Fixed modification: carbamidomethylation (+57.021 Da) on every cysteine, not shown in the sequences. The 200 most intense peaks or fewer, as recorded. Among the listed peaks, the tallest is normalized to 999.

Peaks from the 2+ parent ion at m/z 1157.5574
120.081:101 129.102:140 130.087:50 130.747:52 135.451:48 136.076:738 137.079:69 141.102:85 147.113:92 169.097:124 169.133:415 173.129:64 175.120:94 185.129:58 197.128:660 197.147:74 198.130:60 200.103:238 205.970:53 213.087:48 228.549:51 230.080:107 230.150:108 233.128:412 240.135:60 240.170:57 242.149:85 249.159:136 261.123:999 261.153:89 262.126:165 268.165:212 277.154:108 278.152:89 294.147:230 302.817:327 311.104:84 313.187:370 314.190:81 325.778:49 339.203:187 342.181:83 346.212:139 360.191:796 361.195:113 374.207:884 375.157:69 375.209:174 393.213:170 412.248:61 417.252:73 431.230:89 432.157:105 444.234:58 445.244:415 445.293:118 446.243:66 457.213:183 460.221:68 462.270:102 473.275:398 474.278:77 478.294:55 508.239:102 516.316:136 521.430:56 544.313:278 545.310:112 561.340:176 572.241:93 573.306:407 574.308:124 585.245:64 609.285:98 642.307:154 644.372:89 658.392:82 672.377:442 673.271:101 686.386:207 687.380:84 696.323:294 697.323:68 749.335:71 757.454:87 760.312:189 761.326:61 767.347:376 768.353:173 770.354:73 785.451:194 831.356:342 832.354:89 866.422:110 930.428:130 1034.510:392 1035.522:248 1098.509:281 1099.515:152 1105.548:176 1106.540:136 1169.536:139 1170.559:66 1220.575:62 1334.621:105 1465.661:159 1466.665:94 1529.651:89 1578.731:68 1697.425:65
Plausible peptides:
1. VPYIAQIMNDAPAVASTDYM(+15.99)K (0.99)
Modifications: oxidation on M20
Molecular formula: C102H160N24O33S2
Monoisotopic mass: 2313.1021 Da
Error: -0.8 ppm
Bonds covered: 15 of 20
Species: Proteus mirabilis
Order not shown by the fragments: V1-P2, M8-D10, P12-A13, S16-T17
What each peak is: 374.21 (PYI internal); 360.19 (b3); 136.08 (immonium Y); 197.13 (b2); 672.38 (b6); 169.13 (a2); 445.24 (PYIA internal); 573.31 (PYIAQ internal); 473.28 (b4); 1034.51 (y10-CH4SO); 313.19 (IAQ internal); 831.36 (y7); 696.32 (y6-CH4SO); 1098.51 (y10); 544.31 (b5); 1035.52 (y10-CH4SO iso1); 294.15 (y2); 268.17 (PAV internal); 686.39 (PYIAQI internal); 785.45 (b7); 760.31 (y6); 339.20 (APAV internal); 457.21 (y3); 1105.55 (y11-CH4SO); 375.21 (PYI internal iso1); 393.21 (y3-CH4SO); 1465.66 (y14-CH4SO); 1099.52 (y10 iso1); 129.10 (y1-H2O); 1169.54 (y11); 516.32 (a5); 930.43 (y8); 574.31 (PYIAQ internal iso1); 361.20 (b3 iso1); 866.42 (y8-CH4SO); 230.15 (y2-CH4SO); 432.16 (MNDA internal); 1334.62 (y13-CH4SO); 508.24 (y4-CH4SO); 609.29 (y5-CH4SO); 1466.67 (y14-CH4SO iso1); 572.24 (y4); 147.11 (y1); 644.37 (a6); 832.35 (y7 iso1); 1529.65 (y14); 242.15 (AVA internal); 342.18 (b3-H2O); 314.19 (IAQ internal iso1); 474.28 (b4 iso1); 137.08 (immonium Y iso1); 697.32 (y6-CH4SO iso1); 446.24 (PYIA internal iso1); 1220.58 (y12-CH4SO); 198.13 (b2 iso1); 240.14 (APA internal); 130.09 (y1-NH3)

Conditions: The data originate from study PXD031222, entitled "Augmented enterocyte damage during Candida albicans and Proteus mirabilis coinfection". The study covers Candida albicans and Proteus mirabilis HI4320. Conditions of this sample: strain: HI4320; medium: KBM cell culture medium; treatment: none (unconditioned medium); time: 5 h. The proteins had been digested by trypsin. Analysis was carried out on Q Exactive HF.